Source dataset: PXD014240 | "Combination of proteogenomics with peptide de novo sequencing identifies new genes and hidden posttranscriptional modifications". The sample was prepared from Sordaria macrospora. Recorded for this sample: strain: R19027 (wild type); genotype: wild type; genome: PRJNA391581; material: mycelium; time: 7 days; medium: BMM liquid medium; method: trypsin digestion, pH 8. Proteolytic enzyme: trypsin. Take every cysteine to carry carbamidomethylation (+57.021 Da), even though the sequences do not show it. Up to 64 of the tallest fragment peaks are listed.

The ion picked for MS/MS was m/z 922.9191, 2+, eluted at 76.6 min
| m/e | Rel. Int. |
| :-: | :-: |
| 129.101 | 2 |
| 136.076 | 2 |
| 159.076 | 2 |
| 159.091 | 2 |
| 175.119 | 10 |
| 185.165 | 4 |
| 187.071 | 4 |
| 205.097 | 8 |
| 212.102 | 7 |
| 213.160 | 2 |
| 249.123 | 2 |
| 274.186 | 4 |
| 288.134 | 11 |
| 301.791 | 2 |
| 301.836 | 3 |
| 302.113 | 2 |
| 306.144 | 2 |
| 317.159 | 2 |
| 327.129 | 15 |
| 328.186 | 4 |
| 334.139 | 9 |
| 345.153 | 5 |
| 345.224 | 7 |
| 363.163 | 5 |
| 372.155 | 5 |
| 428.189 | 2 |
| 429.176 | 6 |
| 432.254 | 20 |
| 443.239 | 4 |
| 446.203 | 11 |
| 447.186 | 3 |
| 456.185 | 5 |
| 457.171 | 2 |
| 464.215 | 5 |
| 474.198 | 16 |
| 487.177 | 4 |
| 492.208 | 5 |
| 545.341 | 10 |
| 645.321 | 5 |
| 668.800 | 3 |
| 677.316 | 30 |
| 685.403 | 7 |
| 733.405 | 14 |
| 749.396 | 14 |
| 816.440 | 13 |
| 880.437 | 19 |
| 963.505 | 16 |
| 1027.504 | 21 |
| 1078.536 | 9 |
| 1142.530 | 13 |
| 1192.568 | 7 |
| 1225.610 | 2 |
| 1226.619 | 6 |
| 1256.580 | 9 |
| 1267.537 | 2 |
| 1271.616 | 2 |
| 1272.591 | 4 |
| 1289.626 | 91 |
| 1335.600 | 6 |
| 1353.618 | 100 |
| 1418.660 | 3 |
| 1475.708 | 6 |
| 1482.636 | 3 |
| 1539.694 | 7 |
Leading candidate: GTFGEPNDFMGM(+15.99)ISAVR [60%] or GTFGEPNDFM(+15.99)GMISAVR [35%]
The peaks do not settle the modification site.
Organism: Sordaria macrospora
Annotated peaks, taking the likeliest candidate: 159.076 = b2, 175.119 = y1, 187.071 = int(GE), 205.097 = int(FG), 212.102 = int(PN), 249.123 = int(TF), 274.186 = y2, 288.134 = b3-H2O, 306.144 = b3, 327.129 = int(PND), 334.139 = int(FGE), 345.153 = b4-H2O, 345.224 = y3, 363.163 = b4, 432.254 = y4, 464.215 = a5, 474.198 = b5-H2O, 492.208 = b5, 545.341 = y5, 645.321 = y12-CH4SO++, 668.800 = y12-NH3++, 677.316 = y12++, 685.403 = y7-CH4SO, 749.396 = y7, 816.440 = y8-CH4SO, 880.437 = y8, 963.505 = y9-CH4SO, 1027.504 = y9, 1078.536 = y10-CH4SO, 1142.530 = y10, 1192.568 = y11-CH4SO, 1256.580 = y11, 1289.626 = y12-CH4SO, 1353.618 = y12, 1539.694 = y14